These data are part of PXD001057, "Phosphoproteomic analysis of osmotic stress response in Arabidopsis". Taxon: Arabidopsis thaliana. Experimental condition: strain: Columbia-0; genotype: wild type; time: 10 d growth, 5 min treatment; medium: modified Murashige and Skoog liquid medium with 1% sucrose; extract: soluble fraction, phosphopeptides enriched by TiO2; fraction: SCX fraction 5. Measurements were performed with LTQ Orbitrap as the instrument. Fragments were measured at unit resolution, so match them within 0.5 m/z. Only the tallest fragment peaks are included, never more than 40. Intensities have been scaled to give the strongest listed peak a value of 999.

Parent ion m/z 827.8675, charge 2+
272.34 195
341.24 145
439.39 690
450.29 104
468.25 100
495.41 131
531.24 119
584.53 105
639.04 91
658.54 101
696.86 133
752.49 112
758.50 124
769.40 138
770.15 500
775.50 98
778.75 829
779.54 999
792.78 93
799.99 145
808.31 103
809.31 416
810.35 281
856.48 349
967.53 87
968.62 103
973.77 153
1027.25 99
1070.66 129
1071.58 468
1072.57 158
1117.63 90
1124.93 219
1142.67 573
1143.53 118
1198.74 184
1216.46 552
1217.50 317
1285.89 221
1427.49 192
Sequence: VQGEVASQSC[Carbamidomethyl]AVS[Phospho]PR
Estimated probability: 99%
Lower-ranked matches: none in contention
Modified residues: carbamidomethylation on C10 and phosphorylation on S13 | Formula: C63H108N21O27PS | Mass error: +1.4 ppm | Neutral mass: 1653.720 Da | Order not shown by the fragments: V1-Q2, G3-V5, S7-Q8, C10-A11, P14-R15
Matched peaks:
272.34 195 y2
341.24 145 y3-98
439.39 690 y3
450.29 104 ?
468.25 100 ?
495.41 131 b5-18
531.24 119 ?
584.53 105 b6
639.04 91 ?
658.54 101 ?
696.86 133 ?
752.49 112 y6-17
758.50 124 y7-98
769.40 138 y6
770.15 500 ?
775.50 98 ?
778.75 829 ?
779.54 999 ?
792.78 93 ?
799.99 145 ?
808.31 103 ?
809.31 416 ?
810.35 281 ?
856.48 349 y7
967.53 87 y8-17
968.62 103 ?
973.77 153 y9-98
1027.25 99 ?
1070.66 129 ?
1071.58 468 y9
1072.57 158 y9 iso1
1117.63 90 b11
1124.93 219 ?
1142.67 573 y10
1143.53 118 y10 iso1
1198.74 184 b12-18
1216.46 552 b12
1217.50 317 b12 iso1
1285.89 221 b13-98
1427.49 192 y13